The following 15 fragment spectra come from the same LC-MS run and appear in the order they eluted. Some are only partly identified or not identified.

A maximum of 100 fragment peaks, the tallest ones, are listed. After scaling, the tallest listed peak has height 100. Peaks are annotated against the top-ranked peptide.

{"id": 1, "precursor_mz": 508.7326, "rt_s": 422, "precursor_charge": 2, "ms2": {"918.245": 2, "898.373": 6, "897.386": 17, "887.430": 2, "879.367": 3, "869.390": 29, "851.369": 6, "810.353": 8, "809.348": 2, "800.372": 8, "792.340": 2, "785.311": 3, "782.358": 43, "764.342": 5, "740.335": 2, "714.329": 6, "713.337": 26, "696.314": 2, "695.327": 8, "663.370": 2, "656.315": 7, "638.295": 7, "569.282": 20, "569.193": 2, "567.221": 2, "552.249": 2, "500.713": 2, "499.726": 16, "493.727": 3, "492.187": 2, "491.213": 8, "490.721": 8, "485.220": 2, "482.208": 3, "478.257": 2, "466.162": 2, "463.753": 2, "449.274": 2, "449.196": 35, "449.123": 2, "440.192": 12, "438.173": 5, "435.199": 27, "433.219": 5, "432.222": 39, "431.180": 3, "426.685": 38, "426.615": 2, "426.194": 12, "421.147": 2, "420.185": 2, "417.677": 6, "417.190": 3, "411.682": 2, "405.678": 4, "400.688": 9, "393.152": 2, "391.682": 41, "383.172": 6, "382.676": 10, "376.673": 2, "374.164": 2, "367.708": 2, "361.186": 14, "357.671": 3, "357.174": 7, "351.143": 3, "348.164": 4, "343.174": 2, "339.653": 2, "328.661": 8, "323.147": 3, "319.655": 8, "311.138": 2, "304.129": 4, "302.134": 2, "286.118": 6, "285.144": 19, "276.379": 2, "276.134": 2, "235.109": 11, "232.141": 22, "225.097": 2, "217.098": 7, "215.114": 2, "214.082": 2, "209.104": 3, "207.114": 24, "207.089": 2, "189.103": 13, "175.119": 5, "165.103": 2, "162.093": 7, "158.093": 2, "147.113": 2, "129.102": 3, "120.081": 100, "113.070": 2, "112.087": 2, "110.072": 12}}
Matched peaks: imm. H (110.072), imm. R-NH3 (112.087), imm. F (120.081), y1-NH3 (158.093), y1 (175.119), a2 (207.114), int HA (209.104), int SS[Dehydrated]G (214.082), y2-NH3 (215.114), b2-H2O (217.098), y2 (232.141), b2 (235.109), a3 (276.134), y5^2 (285.144), b3-H2O (286.118), b3 (304.129), y6-H2O^2 (319.655), y6^2 (328.661), y3-H2O (343.174), y7-H2O^2 (348.164), int S[Dehydrated]GSH (351.143), y7^2 (357.174), y3 (361.186), y8-H2O^2 (382.676), y8-NH3^2 (383.172), y8^2 (391.682), y9-H2O^2 (426.194), y9-NH3^2 (426.685), y4 (432.222), y9^2 (435.199), parent-H2O^2 (499.726), y5 (569.282), y6 (656.315), y7-H2O (695.327), y7-NH3 (696.314), y7 (713.337), y8-H2O (764.342), y8 (782.358), y9 (869.390)
Sequence: FSS[Dehydrated]GSHAEGR [90%]
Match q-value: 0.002

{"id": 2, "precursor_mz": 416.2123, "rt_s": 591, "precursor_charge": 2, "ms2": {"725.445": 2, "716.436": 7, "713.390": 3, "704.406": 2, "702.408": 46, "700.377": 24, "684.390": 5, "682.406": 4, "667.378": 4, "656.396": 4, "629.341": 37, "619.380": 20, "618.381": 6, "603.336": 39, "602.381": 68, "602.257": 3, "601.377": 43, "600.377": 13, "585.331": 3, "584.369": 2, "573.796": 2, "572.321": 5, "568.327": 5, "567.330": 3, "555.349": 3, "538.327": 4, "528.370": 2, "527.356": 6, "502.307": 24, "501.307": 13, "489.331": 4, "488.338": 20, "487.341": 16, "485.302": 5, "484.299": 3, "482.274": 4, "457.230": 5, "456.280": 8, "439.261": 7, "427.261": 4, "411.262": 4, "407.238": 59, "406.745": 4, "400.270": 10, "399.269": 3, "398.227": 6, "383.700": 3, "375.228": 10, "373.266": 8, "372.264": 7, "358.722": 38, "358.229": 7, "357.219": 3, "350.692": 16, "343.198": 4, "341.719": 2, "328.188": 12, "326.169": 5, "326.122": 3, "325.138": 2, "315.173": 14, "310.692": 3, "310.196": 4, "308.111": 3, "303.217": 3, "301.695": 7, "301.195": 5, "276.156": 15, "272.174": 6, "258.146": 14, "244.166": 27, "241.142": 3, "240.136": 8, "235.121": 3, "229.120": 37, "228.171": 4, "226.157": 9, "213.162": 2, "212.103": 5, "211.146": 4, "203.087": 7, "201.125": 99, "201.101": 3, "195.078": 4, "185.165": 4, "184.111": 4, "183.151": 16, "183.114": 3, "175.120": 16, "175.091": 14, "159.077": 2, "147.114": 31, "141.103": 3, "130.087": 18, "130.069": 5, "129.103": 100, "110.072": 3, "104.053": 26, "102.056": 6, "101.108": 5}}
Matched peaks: imm. K (101.108), imm. M (104.053), a2 (175.091), y1 (175.120), b2 (203.087), y2 (272.174), y6^2 (315.173), y7^2 (350.692), y3 (400.270), y5 (572.321), y6 (629.341), y7 (700.377)
Sequence: MAGGDKPR [90%]
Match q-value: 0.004 | Cleavage: one end was not made by the enzyme

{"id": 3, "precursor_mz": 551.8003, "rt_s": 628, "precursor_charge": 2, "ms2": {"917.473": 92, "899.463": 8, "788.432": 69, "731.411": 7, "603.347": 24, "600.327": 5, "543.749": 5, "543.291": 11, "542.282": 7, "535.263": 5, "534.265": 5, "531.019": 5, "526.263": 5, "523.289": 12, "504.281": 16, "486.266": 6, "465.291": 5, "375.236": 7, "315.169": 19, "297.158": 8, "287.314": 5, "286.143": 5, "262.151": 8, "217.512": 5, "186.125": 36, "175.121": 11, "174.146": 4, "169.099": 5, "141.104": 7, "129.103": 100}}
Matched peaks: b2-NH3 (169.099), y1 (175.121), b2 (186.125), y2 (262.151), b3-H2O (297.158), b3 (315.169), y3 (375.236), y4-H2O (486.266), y4 (504.281), y9^2 (523.289), parent-NH3^2 (543.291), y5 (603.347), y6 (731.411), y7 (788.432), y8-H2O (899.463), y8 (917.473)
Sequence: GKEGQVELSR [99%]
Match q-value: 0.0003 | Cleavage: one end was not made by the enzyme

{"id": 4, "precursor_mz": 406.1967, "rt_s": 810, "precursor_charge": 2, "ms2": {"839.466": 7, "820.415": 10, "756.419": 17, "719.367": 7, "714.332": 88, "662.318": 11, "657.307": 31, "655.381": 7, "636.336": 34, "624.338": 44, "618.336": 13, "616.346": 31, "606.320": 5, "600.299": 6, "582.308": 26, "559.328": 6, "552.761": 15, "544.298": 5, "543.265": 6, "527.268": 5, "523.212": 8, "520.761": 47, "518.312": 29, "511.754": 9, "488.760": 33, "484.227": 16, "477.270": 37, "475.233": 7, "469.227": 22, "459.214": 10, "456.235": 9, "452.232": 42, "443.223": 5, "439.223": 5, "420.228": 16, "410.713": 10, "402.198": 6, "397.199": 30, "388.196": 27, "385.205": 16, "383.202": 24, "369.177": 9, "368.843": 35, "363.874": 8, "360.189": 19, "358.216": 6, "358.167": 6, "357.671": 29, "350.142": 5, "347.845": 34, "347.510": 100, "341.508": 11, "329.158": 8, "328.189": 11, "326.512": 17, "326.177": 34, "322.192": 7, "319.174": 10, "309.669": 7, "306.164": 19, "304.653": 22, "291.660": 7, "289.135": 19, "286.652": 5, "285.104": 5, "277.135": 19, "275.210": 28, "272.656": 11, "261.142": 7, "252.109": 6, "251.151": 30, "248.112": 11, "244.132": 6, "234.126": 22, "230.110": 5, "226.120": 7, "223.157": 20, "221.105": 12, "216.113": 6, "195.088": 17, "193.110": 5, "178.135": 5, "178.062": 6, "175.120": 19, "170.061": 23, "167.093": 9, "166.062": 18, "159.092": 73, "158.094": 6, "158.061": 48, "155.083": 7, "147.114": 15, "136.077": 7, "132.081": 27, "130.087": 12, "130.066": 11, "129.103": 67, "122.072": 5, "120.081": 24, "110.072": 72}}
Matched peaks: imm. H (110.072), b2 (155.083), y1-NH3 (158.094), y1 (175.120), y3 (319.174), y7^2 (329.158), y8^2 (357.671), y4 (456.235), y5 (543.265), y7 (657.307), y8 (714.332)
Sequence: PGGGSHSGR [80%]

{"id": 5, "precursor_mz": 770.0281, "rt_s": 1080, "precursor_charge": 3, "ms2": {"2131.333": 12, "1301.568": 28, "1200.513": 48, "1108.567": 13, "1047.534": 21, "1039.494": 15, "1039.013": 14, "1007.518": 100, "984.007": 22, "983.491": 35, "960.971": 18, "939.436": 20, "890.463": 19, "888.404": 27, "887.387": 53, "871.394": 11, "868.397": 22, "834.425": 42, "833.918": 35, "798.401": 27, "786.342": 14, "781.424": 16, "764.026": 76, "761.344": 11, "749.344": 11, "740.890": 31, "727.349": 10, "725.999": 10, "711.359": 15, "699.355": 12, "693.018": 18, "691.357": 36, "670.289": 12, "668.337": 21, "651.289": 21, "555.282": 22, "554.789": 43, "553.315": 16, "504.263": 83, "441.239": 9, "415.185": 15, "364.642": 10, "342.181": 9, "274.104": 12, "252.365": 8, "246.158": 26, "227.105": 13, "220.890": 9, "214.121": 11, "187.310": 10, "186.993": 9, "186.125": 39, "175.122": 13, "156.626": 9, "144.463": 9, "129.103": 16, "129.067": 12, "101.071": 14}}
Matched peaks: a2 (101.071), b2 (129.067), y1 (175.122), int PE (227.105), int TPTN[Deamidated] (415.185), int TPEL (441.239), y8^2 (504.263), y4 (553.315), y9^2 (554.789), b13^2 (651.289), y5 (668.337), y12^2 (711.359), y19^3 (727.349), parent-H2O^3 (764.026), y6 (781.424), b8 (786.342), b9 (887.387), y8 (1007.518), y9 (1108.567), b12 (1200.513), b13 (1301.568)
Sequence: GAEDGRAETPTN[Deamidated]TPELDKYSR [90%]
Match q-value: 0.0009

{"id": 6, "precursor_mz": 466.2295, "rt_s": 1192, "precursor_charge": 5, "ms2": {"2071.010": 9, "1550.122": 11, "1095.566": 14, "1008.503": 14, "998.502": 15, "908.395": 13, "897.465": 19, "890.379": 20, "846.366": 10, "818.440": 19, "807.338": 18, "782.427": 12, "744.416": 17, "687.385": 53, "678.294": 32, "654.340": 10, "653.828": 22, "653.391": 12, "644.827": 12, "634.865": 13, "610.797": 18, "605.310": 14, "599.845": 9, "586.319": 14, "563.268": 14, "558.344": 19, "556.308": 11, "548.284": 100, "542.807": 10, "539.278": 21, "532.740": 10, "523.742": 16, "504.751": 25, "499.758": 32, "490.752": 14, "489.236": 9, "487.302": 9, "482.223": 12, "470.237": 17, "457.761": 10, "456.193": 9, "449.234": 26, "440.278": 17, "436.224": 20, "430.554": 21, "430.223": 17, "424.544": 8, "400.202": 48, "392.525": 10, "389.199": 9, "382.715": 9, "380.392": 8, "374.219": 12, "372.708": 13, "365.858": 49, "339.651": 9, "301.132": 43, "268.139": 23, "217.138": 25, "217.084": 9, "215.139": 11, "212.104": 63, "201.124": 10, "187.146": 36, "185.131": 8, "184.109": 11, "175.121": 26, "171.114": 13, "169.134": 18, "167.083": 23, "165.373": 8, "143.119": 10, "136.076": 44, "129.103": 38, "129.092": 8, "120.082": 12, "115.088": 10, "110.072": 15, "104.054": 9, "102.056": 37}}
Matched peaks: imm. E (102.056), imm. H (110.072), imm. Y (136.076), b2 (301.132), b5^2 (339.651), y10^3 (365.858), y7-H2O^2 (382.715), b3 (400.202), y12^3 (436.224), y8^2 (449.234), y9-H2O^2 (490.752), y9^2 (499.758), y10-H2O^2 (539.278), y10^2 (548.284), b4 (563.268), y11^2 (605.310), y12-H2O^2 (644.827), y6 (653.391), y12^2 (653.828), b5 (678.294), y7 (782.427), b6 (807.338), b7-H2O (890.379), y8 (897.465), b7 (908.395), y9 (998.502), y10 (1095.566)
Sequence: YHVYDETIPNPTDENVHKGV [99%]
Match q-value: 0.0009 | Cleavage: one end was not made by the enzyme

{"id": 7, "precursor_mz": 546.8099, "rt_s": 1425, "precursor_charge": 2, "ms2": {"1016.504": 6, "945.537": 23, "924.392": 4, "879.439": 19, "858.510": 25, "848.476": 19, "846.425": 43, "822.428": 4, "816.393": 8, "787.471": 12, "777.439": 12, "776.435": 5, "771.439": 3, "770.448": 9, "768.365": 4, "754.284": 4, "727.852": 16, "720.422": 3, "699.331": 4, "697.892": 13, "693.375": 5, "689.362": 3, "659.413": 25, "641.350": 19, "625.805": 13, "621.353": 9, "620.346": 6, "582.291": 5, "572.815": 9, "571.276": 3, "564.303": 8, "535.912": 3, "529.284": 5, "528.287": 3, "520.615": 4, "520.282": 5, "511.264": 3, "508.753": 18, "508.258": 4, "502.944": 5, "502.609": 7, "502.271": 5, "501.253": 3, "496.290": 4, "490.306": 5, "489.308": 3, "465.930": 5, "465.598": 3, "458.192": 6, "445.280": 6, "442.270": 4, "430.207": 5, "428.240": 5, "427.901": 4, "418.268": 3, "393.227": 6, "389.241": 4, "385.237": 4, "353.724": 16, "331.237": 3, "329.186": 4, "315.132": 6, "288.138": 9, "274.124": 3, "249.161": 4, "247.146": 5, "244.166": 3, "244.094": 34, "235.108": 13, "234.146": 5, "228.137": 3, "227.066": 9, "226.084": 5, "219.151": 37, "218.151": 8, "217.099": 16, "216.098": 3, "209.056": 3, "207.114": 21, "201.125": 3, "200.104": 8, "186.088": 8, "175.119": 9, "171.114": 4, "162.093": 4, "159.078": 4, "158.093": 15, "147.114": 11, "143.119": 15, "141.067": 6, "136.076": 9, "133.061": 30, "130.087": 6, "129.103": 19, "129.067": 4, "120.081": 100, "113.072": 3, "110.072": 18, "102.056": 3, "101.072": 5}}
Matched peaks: imm. Q (101.072), imm. F (120.081), y1-H2O (129.103), y1-NH3 (130.087), y1 (147.114), y2-NH3 (201.125), a2 (207.114), b2-H2O (217.099), y2 (218.151), b2 (235.108), b3-H2O (288.138), int LTN (329.186), y3 (331.237), y7-H2O^2 (385.237), int LTNI (442.270), y4 (445.280), b5-H2O (529.284), y6 (659.413), y7-NH3 (770.448), y7 (787.471), y8 (858.510), y9 (945.537)
Sequence: FSAQLTNIAK [99%]
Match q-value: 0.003 | Cleavage: one end was not made by the enzyme

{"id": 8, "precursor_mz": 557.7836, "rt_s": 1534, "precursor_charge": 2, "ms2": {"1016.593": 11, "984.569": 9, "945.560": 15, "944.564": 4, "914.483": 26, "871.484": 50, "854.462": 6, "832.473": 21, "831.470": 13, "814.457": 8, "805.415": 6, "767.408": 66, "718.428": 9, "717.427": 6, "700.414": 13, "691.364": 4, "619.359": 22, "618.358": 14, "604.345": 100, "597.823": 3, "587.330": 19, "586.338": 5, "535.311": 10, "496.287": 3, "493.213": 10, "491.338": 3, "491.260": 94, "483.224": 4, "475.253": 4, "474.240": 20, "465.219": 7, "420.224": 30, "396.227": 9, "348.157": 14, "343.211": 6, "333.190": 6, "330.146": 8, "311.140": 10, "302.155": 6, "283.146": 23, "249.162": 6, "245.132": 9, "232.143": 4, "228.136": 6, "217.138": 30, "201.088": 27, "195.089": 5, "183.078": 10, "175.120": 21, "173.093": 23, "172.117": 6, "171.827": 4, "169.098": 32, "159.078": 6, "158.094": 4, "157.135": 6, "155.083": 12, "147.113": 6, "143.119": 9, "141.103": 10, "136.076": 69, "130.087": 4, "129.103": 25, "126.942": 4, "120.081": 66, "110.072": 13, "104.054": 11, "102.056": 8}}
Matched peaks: a1 (102.056), imm. F (120.081), imm. Y (136.076), y1-NH3 (158.094), int AS (159.078), a2 (173.093), y1 (175.120), b2-H2O (183.078), b2 (201.088), y2 (232.143), int FY-CO (283.146), int FY (311.140), b3-H2O (330.146), y3 (333.190), b3 (348.157), y4 (420.224), y5 (491.260), b4-H2O (493.213), y6-H2O (586.338), y6 (604.345), y7 (767.408), y8 (914.483)
Sequence: EAFYLASTGR [95%]; else EAFYIASTGR [5%]
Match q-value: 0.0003

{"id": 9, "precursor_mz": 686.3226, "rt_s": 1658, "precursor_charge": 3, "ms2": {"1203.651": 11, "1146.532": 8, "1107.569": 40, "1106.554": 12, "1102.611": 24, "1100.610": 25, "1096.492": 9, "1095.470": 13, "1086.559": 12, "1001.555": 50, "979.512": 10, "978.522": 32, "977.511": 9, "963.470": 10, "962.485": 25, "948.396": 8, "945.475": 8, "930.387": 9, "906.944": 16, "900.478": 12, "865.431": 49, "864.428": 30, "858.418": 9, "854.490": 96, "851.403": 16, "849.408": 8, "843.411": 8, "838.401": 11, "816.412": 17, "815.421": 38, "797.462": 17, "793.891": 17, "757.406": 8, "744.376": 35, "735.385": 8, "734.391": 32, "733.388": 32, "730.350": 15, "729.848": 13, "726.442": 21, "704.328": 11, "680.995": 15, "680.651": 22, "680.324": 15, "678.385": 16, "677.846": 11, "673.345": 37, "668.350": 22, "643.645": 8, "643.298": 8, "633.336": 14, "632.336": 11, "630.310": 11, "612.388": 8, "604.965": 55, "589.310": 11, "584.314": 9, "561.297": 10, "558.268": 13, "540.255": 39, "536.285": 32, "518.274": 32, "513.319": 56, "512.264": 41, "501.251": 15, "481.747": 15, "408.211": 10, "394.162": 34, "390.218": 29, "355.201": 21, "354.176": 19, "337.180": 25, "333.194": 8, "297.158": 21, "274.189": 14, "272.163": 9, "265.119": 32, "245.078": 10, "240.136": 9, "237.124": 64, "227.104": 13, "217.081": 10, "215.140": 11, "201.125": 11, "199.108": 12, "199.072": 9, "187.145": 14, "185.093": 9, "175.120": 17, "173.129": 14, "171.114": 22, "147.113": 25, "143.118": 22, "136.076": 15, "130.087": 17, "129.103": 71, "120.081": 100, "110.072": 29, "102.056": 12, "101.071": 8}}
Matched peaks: imm. Q (101.071), a1 (102.056), imm. H (110.072), imm. F (120.081), y1-H2O (129.103), y1-NH3 (130.087), imm. Y (136.076), y1 (147.113), a2 (217.081), y4^2 (240.136), b2 (245.078), y3-H2O (333.194), y6^2 (337.180), int PEK (355.201), y8^2 (408.211), y9^2 (481.747), y5 (536.285), y16^3 (604.965), y6 (673.345), parent-H2O^3 (680.324), parent-NH3^3 (680.651), int PEKYN[Deamidated]A (704.328), y13^2 (729.848), y13^2 isotope (730.350), y7 (744.376), y14^2 (793.891), y8 (815.421), y15-H2O^2 (849.408), y15^2 (858.418), y16^2 (906.944), b8-H2O (930.387), y9-NH3 (945.475), b8 (948.396), y9 (962.485), b9 (1095.470)
Sequence: EDPEKYN[Deamidated]AFFAAHGQGFK [95%]
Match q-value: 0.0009

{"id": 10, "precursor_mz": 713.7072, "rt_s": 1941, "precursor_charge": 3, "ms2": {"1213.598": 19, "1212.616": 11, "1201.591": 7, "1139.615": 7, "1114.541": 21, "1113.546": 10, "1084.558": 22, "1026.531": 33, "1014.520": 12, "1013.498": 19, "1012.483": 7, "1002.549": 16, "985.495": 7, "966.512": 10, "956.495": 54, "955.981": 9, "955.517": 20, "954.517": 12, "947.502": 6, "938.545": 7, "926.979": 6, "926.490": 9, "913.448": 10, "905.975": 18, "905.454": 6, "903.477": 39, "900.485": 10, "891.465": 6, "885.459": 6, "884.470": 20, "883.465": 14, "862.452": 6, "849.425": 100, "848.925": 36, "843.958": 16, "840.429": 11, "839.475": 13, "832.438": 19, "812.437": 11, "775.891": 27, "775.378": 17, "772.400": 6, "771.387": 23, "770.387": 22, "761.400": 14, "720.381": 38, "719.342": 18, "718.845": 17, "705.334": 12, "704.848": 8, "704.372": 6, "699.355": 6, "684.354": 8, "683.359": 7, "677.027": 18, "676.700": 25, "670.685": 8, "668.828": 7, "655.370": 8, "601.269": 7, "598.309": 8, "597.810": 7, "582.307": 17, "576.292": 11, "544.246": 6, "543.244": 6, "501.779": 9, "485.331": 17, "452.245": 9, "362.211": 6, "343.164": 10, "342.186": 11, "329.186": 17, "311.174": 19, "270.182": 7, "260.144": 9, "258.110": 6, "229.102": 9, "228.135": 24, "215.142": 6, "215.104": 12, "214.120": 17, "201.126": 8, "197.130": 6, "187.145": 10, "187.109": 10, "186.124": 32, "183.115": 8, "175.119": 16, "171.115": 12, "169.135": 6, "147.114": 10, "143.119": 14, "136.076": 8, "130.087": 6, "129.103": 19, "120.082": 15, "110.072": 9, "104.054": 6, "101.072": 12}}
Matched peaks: imm. Q (101.072), imm. F (120.082), imm. Y (136.076), y1 (175.119), b2 (228.135), b3-H2O (311.174), b3 (329.186), y12^2 (718.845), y12^2 isotope (719.342), y5 (720.381), y13^2 (775.378), y14^2 (848.925), y14^2 isotope (849.425), y15^2 (905.454), y16^2 (955.981)
Sequence: LNTIFLTQSGLDDPYRER picked at isotope +1 [90%]
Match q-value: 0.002

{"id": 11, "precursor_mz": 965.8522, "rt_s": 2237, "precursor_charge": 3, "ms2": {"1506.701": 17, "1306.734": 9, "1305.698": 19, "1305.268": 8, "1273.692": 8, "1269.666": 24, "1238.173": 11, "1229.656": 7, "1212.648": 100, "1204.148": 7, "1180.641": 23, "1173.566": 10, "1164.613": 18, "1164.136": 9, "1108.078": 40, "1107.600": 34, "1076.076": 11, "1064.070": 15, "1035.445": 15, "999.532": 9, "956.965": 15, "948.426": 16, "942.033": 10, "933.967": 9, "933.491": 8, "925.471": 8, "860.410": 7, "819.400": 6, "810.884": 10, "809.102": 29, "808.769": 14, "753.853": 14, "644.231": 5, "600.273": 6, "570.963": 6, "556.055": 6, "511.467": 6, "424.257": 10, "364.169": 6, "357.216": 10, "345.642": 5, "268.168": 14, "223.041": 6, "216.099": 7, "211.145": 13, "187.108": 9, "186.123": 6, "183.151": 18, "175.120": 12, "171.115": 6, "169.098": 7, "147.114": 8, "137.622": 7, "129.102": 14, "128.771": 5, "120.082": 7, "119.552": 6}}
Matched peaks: b2-H2O (169.098), y1 (175.120), b2 (187.108), b3-H2O (268.168), b4 (357.216), y17^2 (942.033), y18^2 (999.532), y19^2 (1064.070), y20^2 (1107.600), y21^2 (1164.136), y22-NH3^2 (1204.148), y22^2 (1212.648), y23^2 (1269.666)
Sequence: VSVANPLSEDQNVMRPMLAP[Oxidation]GLLATVR picked at isotope +1 [35%]; else VSVANPLSEDQNVMRPM[Oxidation]LAPGLLATVR picked at isotope +1 [30%]; else VSVANPLSEDQNVM[Oxidation]RPMLAPGLLATVR picked at isotope +1 [20%]

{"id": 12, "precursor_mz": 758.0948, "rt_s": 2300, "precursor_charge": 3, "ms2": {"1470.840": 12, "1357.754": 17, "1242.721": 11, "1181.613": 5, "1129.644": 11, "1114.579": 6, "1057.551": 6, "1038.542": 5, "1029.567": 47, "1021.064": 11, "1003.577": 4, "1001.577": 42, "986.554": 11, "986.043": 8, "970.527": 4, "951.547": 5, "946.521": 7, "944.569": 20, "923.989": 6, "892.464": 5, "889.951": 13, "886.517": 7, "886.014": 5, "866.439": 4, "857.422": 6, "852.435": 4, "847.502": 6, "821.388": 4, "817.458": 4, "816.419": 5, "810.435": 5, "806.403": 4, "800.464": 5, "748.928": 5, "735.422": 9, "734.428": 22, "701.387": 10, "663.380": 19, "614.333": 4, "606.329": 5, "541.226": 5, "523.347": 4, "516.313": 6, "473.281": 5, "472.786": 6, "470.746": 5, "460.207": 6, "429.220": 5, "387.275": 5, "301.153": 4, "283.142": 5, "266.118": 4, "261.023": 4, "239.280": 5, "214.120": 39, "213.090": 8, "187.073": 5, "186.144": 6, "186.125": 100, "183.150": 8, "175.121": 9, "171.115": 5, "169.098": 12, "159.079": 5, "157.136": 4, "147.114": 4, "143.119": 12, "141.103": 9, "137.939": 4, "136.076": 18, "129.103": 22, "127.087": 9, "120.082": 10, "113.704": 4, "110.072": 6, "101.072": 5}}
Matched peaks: imm. Q (101.072), imm. F (120.082), int SA (159.079), y1 (175.121), a2 (186.125), b2 (214.120), b3-H2O (283.142), b3 (301.153), y3 (387.275), y8^2 (472.786), y4 (516.313), y5 (663.380), y6 (734.428), y7 (847.502), y16^2 (886.014), y16^2 isotope (886.517), y8 (944.569), y18^2 (986.043), y9 (1001.577), y19-NH3^2 (1021.064), y19^2 (1029.567), y10 (1129.644), y11 (1242.721), y12 (1357.754), y13 (1470.840)
Sequence: NVSAETAKIDLQGPLAFEVLR picked at isotope +1 [90%]
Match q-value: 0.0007

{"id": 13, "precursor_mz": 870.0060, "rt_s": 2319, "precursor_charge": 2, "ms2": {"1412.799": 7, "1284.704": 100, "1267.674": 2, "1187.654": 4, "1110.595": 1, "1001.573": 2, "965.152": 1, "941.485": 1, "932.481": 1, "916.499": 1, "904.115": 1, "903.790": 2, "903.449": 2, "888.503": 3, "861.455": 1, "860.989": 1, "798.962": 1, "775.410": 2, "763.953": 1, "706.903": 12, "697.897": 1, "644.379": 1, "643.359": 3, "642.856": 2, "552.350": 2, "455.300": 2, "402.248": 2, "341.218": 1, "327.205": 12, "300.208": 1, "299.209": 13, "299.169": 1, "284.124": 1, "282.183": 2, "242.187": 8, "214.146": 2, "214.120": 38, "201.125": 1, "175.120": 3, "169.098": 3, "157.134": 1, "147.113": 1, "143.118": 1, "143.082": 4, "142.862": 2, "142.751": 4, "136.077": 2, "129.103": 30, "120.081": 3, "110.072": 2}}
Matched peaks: b2 (143.082), y1 (175.120), b3 (214.120), int LK (242.187), int PGE (284.124), a4 (299.209), b4 (327.205), y3 (402.248), b5 (455.300), b6 (552.350), y11^2 (642.856), y11^2 isotope (643.359), y5 (644.379), y12-H2O^2 (697.897), y12^2 (706.903), y6 (775.410), y14^2 (798.962), parent-H2O^2 (860.989), y7 (888.503), y10 (1187.654), y11-NH3 (1267.674), y11 (1284.704), y12 (1412.799)
Sequence: AAALKPGEILMLENLR [99%]
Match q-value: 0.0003 | Cleavage: one end was not made by the enzyme

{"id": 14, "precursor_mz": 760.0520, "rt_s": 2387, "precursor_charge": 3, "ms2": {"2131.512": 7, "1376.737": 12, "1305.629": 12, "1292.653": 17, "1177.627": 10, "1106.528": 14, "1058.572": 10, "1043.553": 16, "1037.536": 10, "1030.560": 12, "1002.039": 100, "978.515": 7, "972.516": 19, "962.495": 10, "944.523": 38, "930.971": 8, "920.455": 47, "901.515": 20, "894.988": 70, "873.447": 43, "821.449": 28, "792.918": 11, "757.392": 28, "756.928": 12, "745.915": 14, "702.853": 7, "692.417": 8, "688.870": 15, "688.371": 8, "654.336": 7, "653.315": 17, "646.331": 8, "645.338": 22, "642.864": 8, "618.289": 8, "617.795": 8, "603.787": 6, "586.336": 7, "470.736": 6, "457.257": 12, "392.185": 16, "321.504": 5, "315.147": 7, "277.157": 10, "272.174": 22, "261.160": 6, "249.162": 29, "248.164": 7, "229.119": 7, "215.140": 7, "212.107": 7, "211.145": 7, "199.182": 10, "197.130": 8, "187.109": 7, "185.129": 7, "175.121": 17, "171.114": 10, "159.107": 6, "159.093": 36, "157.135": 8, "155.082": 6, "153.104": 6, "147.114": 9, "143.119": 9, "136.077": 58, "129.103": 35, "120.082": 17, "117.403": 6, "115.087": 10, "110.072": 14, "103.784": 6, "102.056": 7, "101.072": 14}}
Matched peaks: imm. Q (101.072), b2-NH3^2 (120.082), imm. Y (136.077), imm. W (159.093), y1 (175.121), y2 (272.174), y4 (457.257), b10^2 (617.795), y6 (645.338), b11^2 (653.315), b12^2 (702.853), b7 (757.392), y8 (873.447), b8 (920.455), y9 (972.516), y10 (1043.553), b9 (1106.528), b11 (1305.629)
Sequence: RVDIASDYWQAVLDSTGQPR picked at isotope +1 [99%]
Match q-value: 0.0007

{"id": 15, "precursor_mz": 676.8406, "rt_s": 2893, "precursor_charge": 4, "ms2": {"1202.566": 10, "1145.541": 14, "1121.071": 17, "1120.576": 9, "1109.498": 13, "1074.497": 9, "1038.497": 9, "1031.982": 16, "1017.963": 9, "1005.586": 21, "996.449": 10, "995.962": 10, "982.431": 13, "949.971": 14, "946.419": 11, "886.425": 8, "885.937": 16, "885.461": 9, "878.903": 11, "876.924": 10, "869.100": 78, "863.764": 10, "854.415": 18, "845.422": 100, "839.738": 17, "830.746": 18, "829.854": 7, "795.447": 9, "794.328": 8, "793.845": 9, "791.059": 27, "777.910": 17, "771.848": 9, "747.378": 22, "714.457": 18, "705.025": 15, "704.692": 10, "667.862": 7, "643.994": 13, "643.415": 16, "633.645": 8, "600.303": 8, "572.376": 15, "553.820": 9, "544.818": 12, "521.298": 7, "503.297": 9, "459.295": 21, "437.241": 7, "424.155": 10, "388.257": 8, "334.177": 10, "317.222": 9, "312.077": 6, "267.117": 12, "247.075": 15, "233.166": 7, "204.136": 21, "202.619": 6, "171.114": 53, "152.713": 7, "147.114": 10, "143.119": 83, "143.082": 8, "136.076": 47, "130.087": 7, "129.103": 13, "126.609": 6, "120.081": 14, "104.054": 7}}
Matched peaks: imm. M (104.054), y1-H2O (129.103), y1-NH3 (130.087), imm. Y (136.076), int AA (143.082), a2 (143.119), y1 (147.114), b2 (171.114), y2 (204.136), y3 (317.222), b3 (334.177), y4 (388.257), int YME (424.155), y5 (459.295), y6 (572.376), y18^3 (633.645), y7 (643.415), y8 (714.457), y21^3 (747.378), y15^2 (771.848), y22^3 (791.059), y23^3 (845.422), y24^3 (869.100), y17-H2O^2 (876.924), b15^2 (878.903), y17^2 (885.937), y18^2 (949.971), b17^2 (995.962), y21^2 (1120.576), y21^2 isotope (1121.071)
Sequence: VAYMELVKEVTNEPDYAAALAALGK plus a calcium ion in place of two protons (+37.947 Da), site not determined [90%]

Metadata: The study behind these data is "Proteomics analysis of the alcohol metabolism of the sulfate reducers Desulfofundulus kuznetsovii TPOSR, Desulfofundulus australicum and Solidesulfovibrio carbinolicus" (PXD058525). Experimental condition: material: cells; genotype: wild type; treatment: electron donor: methanol; dose: 20 mM; medium: sulfate basal medium with cobalt and vitamin B12; time: mid-exponential phase. Enzymatic digestion was performed using trypsin. Acquisition: HCD on Orbitrap Exploris 480.